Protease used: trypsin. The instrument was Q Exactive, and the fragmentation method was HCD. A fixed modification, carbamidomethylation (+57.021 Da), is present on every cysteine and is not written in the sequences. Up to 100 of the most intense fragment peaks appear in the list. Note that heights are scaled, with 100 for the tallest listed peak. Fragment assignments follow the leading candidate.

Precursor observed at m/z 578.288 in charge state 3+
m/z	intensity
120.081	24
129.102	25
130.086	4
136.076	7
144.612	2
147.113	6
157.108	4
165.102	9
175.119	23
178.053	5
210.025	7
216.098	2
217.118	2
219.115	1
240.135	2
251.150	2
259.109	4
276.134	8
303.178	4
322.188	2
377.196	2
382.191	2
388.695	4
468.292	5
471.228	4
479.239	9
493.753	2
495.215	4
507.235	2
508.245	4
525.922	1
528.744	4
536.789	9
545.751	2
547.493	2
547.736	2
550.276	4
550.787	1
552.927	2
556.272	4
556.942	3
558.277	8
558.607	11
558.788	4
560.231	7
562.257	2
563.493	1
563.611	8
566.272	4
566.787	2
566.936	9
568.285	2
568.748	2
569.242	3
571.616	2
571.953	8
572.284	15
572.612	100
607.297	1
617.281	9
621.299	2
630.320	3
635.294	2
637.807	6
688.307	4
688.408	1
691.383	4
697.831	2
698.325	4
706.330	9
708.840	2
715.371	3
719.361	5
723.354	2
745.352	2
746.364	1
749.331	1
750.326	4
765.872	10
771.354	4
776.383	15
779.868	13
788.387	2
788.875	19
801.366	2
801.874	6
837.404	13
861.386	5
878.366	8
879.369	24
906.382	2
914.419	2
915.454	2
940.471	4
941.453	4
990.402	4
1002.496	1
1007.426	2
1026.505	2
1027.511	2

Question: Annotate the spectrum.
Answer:
* 120.081 = imm F
* 136.076 = imm Y
* 157.108 = y1-H2O
* 175.119 = y1
* 216.098 = internal NT
* 322.188 = y2
* 388.695 = y6^2
* 479.239 = b8^2
* 550.276 = y9-NH3^2
* 556.272 = b10^2
* 558.788 = y9^2
* 572.284 = prec-H2O^3
* 572.612 = prec-NH3^3
* 607.297 = y10-NH3^2
* 617.281 = b5
* 637.807 = b11^2
* 706.330 = b12^2
* 719.361 = y5
* 723.354 = y12^2
* 771.354 = b13-NH3^2
* 776.383 = y6
* 779.868 = b13^2
* 788.875 = y13^2
* 801.366 = b7
* 915.454 = y7-NH3
* 1002.496 = y8-NH3

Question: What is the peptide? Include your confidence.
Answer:
1. RMNTNPSRGPYHFR (prob. 99%)

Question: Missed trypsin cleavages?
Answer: After R1 and R8; 2 in total.

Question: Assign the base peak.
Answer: m/z 572.612 is labelled prec-NH3^3, which refers to the whole peptide after loss of ammonia.